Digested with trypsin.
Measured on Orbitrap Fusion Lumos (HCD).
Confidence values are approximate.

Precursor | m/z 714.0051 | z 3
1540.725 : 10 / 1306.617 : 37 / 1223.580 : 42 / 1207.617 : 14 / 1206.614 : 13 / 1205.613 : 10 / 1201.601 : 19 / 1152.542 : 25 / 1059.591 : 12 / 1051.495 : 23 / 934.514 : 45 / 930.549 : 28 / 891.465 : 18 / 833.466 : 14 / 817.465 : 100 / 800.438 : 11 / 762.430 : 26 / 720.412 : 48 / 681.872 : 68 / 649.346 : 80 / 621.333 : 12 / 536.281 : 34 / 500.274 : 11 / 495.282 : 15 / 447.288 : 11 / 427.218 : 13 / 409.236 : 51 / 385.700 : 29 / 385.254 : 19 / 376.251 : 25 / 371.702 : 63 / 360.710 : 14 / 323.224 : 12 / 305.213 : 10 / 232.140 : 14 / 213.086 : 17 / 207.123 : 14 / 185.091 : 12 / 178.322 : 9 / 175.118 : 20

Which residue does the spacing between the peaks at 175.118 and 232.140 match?
The interval measures 57.022 and matches glycine (G), residue mass 57.021.

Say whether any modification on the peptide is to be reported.
Modified: yes (a TMTpro tag on the N-terminus, carbamidomethylation on C2, oxidation on M5 and carbamidomethylation on C8).

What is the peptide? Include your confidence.
[+304.2071]-AC[+57.0215]PHM[+15.9949]ATC[+57.0215]GNVLFEGR, 0.99

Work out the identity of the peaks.
y11 (1223.580), y12-CH4SO (1306.617), b2 (536.281), b4++ (385.700), b1 (376.251), y10 (1152.542), y9 (1051.495), y1 (175.118), y8 (891.465), y2 (232.140), y5 (621.333), intact tag (305.213), y14-CH4SO (1540.725)